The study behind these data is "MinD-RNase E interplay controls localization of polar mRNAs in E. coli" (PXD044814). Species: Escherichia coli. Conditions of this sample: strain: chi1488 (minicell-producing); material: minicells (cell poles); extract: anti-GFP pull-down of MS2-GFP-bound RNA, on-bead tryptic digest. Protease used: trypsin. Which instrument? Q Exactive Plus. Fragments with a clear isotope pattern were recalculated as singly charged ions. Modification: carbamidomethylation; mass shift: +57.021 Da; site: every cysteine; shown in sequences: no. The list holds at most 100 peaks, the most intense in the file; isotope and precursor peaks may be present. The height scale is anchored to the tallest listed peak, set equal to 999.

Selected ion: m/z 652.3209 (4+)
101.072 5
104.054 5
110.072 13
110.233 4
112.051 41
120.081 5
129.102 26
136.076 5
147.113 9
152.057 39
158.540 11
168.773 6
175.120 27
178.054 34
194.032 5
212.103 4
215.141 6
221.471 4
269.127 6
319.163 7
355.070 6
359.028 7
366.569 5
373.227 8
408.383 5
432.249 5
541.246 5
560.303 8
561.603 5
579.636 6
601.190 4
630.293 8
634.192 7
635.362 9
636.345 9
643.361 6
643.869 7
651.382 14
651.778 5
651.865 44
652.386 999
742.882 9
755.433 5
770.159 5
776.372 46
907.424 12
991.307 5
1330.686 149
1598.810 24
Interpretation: APRPVDEPRTPNPGNTMSEQLGDK - 0.90
Modified residues: none | Monoisotopic mass: 2605.2555 Da | Precursor error: -0.4 ppm | Share of listed intensity explained: 20% | Cleavages seen: 10 of 23 | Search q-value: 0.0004 | Protein's organism: Escherichia coli | Neutral mass: 2605.254 Da | Order taken from the database: A1-D6, E7-N12, P13-G14, S18-E19, G22-D23
Peak annotations:
147.11  y1+
319.16  y3+
432.25  y4+
560.30  y5+
776.37  y7+
907.42  y8+
636.35  b6+
1330.69  b12+
742.88  b14++
1598.81  b15+
129.10  y1-H2O+
630.29  y12-NH3++
212.10  internal-PN
269.13  internal-NPG
101.07  immonium Q
104.05  immonium M